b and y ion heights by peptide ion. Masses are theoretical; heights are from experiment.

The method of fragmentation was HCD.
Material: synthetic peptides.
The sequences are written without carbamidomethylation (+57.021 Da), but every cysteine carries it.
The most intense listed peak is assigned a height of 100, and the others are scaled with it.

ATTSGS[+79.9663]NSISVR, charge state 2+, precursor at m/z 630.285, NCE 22
(173.09,20) "b2";
(175.12,14) "y1";
(361.17,10) "b4";
(361.22,45) "y3";
(493.72,21) "y9++";
(544.24,100) "y10++";
(594.77,18) "y11++";
(842.38,22) "y7";
(899.40,57) "y8";
(986.43,57) "y9";
(1087.48,32) "y10"

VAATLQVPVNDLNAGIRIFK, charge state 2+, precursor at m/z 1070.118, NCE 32
(171.11,5) "b2";
(242.15,14) "b3";
(343.20,24) "b4";
(456.28,13) "b5";
(563.37,4) "y4";
(584.34,31) "b6";
(683.41,21) "b7";
(728.92,9) "y13++";
(733.47,5) "y6";
(778.45,5) "y14++";
(804.51,4) "y7";
(899.02,3) "y16++";
(918.55,4) "y8";
(949.55,2) "y17++";
(985.07,2) "y18++";
(1031.64,14) "y9";
(1146.66,3) "y10";
(1260.71,5) "y11";
(1359.77,2) "y12";
(1456.83,100) "y13";
(1555.90,10) "y14";
(1683.95,4) "y15"

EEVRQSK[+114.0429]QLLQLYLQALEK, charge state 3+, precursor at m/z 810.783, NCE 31
(147.11,11) "y1";
(259.09,15) "b2";
(276.16,13) "y2";
(358.16,4) "b3";
(389.24,10) "y3";
(460.28,22) "y4";
(486.25,7) "b7++";
(514.26,13) "b4";
(550.28,24) "b8++";
(588.34,26) "y5";
(606.82,51) "b9++";
(609.86,3) "y10++";
(642.32,12) "b5";
(663.36,37) "b10++";
(701.42,43) "y6";
(727.39,27) "b11++";
(729.35,22) "b6";
(783.93,25) "b12++";
(864.48,100) "y7";
(865.47,34) "b13++";
(971.49,19) "b7";
(977.57,92) "y8";
(1021.56,5) "b16++";
(1037.09,6) "y16++";
(1099.55,23) "b8";
(1105.63,81) "y9";
(1212.63,16) "b9";
(1218.71,43) "y10";
(1325.72,13) "b10";
(1331.79,13) "y11"

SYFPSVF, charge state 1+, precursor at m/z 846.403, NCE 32
(166.09,12) "y1";
(251.10,52) "b2";
(265.15,39) "y2";
(352.19,10) "y3";
(398.17,17) "b3";
(449.24,100) "y4";
(495.22,5) "b4";
(596.31,21) "y5"

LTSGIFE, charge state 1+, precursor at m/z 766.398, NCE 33
(148.06,6) "y1";
(215.14,33) "b2";
(295.13,100) "y2";
(359.19,90) "b4";
(408.21,3) "y3";
(472.28,25) "b5";
(552.27,2) "y5";
(619.34,3) "b6"

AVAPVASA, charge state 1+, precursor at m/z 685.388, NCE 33
(171.11,19) "b2";
(177.09,6) "y2";
(242.15,20) "b3";
(248.12,15) "y3";
(339.20,53) "b4";
(347.19,4) "y4";
(438.27,18) "b5";
(444.25,100) "y5";
(509.31,9) "b6";
(515.28,19) "y6";
(596.34,3) "b7"

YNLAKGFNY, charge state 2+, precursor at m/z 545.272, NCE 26
(182.08,33) "y1";
(278.11,100) "b2";
(296.12,12) "y2";
(391.20,19) "b3";
(406.72,3) "y7++";
(454.73,5) "b8++";
(462.23,6) "b4";
(463.74,2) "y8++";
(500.21,2) "y4";
(590.33,2) "b5";
(628.31,19) "y5";
(647.35,2) "b6";
(699.35,57) "y6";
(794.42,10) "b7";
(812.43,71) "y7";
(908.46,16) "b8";
(926.47,23) "y8"

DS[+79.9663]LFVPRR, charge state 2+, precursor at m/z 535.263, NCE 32
(175.12,59) "y1";
(264.17,17) "y4++";
(331.22,2) "y2";
(337.71,19) "y5++";
(394.25,29) "y6++";
(396.12,3) "b3";
(428.27,100) "y3";
(527.34,26) "y4";
(543.19,4) "b4";
(674.41,33) "y5"

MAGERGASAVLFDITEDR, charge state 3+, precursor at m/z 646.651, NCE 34
(175.12,36) "y1";
(203.08,4) "b2";
(290.15,22) "y2";
(380.67,4) "b8++";
(389.15,2) "b4";
(416.19,11) "b9++";
(419.19,15) "y3";
(448.21,2) "y7++";
(465.73,5) "b10++";
(520.24,53) "y4";
(522.27,2) "b11++";
(545.25,3) "b5";
(633.32,65) "y5";
(673.31,5) "b7";
(748.35,85) "y6";
(760.34,11) "b8";
(824.90,7) "b16++";
(831.38,73) "b9";
(868.43,11) "y16++";
(895.42,90) "y7";
(903.95,7) "y17++";
(930.45,100) "b10";
(1008.50,33) "y8";
(1043.53,34) "b11";
(1107.57,3) "y9";
(1178.61,2) "y10";
(1305.63,12) "b13"

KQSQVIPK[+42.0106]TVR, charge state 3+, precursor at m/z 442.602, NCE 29
(175.12,3) "y1";
(236.63,3) "b4++";
(257.16,2) "b2";
(321.70,25) "y5++";
(375.24,4) "y3";
(472.25,15) "b4";
(545.34,6) "y4";
(571.32,44) "b5";
(642.39,100) "y5";
(684.40,4) "b6";
(755.48,2) "y6"

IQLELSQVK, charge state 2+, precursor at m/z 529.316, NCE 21
(147.11,6) "y1";
(242.15,70) "b2";
(246.18,4) "y2";
(355.23,12) "b3";
(374.24,1) "y3";
(461.27,9) "y4";
(472.77,13) "y8++";
(484.28,6) "b4";
(574.36,9) "y5";
(597.36,3) "b5";
(684.39,12) "b6";
(703.40,23) "y6";
(812.45,37) "b7";
(816.48,100) "y7";
(911.52,5) "b8";
(944.54,5) "y8"

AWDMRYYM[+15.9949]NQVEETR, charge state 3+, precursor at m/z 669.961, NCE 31
(175.12,12) "y1";
(258.12,34) "b2";
(276.17,22) "y2";
(373.15,9) "b3";
(405.21,13) "y3";
(534.25,59) "y4";
(567.23,3) "b8++";
(624.25,9) "b9++";
(633.32,64) "y5";
(660.29,11) "b5";
(688.28,11) "b10++";
(752.85,2) "y11++";
(761.38,11) "y6";
(818.37,34) "y12++";
(823.36,7) "b6";
(866.86,2) "b13++";
(875.42,18) "y7";
(875.88,100) "y13++";
(968.92,6) "y14++";
(986.42,12) "b7";
(1133.45,9) "b8";
(1247.50,3) "b9"

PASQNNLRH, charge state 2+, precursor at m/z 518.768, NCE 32
(156.08,72) "y1";
(169.10,57) "b2";
(256.13,12) "b3";
(312.18,13) "y2";
(434.72,34) "y7++";
(441.23,18) "b8++";
(470.24,19) "y8++";
(539.30,15) "y4";
(653.35,47) "y5";
(781.41,31) "y6";
(868.44,100) "y7";
(881.46,18) "b8";
(939.48,65) "y8"

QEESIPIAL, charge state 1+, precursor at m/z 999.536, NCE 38
(132.10,7) "y1";
(203.14,29) "y2";
(258.11,100) "b2";
(316.22,12) "y3";
(387.15,69) "b3";
(413.28,55) "y4";
(474.18,29) "b4"